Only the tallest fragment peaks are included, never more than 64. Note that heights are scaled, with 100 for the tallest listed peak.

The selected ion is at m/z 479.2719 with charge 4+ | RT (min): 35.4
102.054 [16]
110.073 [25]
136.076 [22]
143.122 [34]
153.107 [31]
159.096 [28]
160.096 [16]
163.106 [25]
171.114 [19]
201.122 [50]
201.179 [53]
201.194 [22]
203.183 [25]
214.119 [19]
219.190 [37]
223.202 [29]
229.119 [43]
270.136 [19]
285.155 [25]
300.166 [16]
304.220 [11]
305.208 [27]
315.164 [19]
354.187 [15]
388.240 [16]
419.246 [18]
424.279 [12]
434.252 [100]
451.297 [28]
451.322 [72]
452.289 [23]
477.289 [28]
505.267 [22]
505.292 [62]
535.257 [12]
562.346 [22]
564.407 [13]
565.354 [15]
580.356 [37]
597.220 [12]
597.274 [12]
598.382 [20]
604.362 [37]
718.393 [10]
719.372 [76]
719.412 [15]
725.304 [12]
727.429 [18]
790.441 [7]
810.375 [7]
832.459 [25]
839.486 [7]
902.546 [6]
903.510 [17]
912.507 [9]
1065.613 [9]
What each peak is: imm(E) (102.054); int. AVN (285.155); whole tag (305.208); b1 (434.252); y1 (451.322); a2 (477.289); b2 (505.292); y2-H2O (562.346); y2 (580.356); b3 (604.362); b4 (719.372); y3 (727.429); b5 (832.459); b6 (903.510); y5 (912.507); y7-NH3 (1065.613)
Sequences that fit:
1. (+304.21)-EAVDIAVNAFEK(+304.21), 0.99
Theoretical neutral mass: 1913.0720 Da
Error: -7.0 ppm
Bonds covered: 10 of 11
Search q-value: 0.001

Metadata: The sample is from Arachis hypogaea. Experimental condition: run type: fraction series; material: shell; extract: high-pH reversed-phase peptide fraction; itraq channels: mixed treatment conditions. The digesting enzyme was trypsin. MS/MS acquired on TripleTOF 5600.